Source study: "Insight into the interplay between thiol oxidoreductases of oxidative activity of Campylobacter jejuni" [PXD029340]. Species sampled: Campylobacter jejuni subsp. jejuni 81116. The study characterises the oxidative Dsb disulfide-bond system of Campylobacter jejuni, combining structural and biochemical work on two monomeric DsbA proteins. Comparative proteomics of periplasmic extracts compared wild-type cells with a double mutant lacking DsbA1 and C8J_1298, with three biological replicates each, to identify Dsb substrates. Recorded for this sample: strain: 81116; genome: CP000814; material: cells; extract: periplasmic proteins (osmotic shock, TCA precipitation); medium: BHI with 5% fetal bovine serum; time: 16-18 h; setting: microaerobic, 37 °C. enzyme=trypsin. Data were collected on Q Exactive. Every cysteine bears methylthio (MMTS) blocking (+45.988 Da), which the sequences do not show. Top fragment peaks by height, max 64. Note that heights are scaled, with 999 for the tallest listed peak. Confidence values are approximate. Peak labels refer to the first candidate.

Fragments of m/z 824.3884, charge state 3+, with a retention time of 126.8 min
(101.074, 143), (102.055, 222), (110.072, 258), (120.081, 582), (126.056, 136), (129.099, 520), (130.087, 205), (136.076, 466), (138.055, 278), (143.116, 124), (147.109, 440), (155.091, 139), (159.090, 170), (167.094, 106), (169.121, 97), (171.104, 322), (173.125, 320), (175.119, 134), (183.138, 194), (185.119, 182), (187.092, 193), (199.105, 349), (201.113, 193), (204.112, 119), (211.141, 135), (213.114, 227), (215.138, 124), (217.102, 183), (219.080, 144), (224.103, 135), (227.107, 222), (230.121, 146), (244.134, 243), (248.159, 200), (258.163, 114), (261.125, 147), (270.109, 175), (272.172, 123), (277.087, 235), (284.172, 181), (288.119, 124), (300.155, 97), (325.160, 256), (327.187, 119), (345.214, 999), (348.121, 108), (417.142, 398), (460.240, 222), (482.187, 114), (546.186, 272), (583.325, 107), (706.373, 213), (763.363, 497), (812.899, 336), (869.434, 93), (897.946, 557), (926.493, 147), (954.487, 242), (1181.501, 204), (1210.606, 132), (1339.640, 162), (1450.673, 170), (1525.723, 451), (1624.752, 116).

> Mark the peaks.
102.055 a1, 120.081 immonium F, 130.087 y1-NH3, 199.105 int(PT), 219.080 int(AM[Oxidation]), 248.159 y2, 270.109 b3-H2O, 288.119 b3, 300.155 int(ELG), 345.214 y3, 348.121 int(AM[Oxidation]E), 417.142 b4-H2O, 460.240 y4, 546.186 b5-H2O, 706.373 y6, 763.363 y13++, 812.899 y14++, 869.434 y15++, 897.946 y16++, 954.487 y17++, 1210.606 y10, 1339.640 y11, 1450.673 y12-H2O, 1525.723 y13

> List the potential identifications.
ESAM[Oxidation]ELGLVGEEDFNKFVDPTK 99%

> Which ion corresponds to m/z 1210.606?
The signal at m/z 1210.606 corresponds to y10, namely the last 10 residues (DFNKFVDPTK), charge 1+.

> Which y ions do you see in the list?
y2, y3, y4, y6, y10, y11, y13, y14, y15, y16 and y17.

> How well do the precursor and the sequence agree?
The error is -5.7 ppm, given a calculated m/z of 824.3931.

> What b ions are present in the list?
b3.